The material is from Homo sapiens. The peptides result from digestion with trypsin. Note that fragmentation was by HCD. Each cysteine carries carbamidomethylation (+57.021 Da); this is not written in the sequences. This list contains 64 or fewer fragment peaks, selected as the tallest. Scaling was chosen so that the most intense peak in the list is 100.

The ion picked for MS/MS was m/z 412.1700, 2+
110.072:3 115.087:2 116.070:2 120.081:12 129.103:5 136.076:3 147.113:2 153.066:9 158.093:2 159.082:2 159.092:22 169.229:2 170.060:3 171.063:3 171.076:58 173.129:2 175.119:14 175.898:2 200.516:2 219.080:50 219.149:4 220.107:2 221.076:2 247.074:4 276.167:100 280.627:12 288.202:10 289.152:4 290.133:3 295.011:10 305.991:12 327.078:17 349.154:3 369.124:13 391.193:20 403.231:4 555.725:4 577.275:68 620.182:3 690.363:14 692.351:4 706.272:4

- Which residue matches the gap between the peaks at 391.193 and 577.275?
  The step is 186.082; tryptophan (W) has residue mass 186.079 and matches it.

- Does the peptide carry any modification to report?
  Modifications to report: none.

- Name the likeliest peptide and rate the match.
  DMWDTR
Assignment confidence: 0.90

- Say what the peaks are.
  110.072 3 unknown
115.087 2 unknown
116.070 2 unknown
120.081 12 unknown
129.103 5 unknown
136.076 3 unknown
147.113 2 unknown
153.066 9 unknown
158.093 2 y1-NH3
159.082 2 unknown
159.092 22 W immonium
169.229 2 unknown
170.060 3 unknown
171.063 3 unknown
171.076 58 unknown
173.129 2 unknown
175.119 14 y1
175.898 2 unknown
200.516 2 unknown
219.080 50 a2
219.149 4 unknown
220.107 2 unknown
221.076 2 unknown
247.074 4 b2
276.167 100 y2
280.627 12 y4-NH3²⁺
288.202 10 unknown
289.152 4 unknown
290.133 3 unknown
295.011 10 unknown
305.991 12 unknown
327.078 17 unknown
349.154 3 unknown
369.124 13 unknown
391.193 20 y3
403.231 4 unknown
555.725 4 unknown
577.275 68 y4
620.182 3 unknown
690.363 14 unknown
692.351 4 unknown
706.272 4 unknown

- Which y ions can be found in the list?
  y1, y2, y3 and y4.

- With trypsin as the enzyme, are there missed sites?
  None.

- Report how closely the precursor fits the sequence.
  The computed m/z is 412.1738; the error is therefore -9.2 ppm.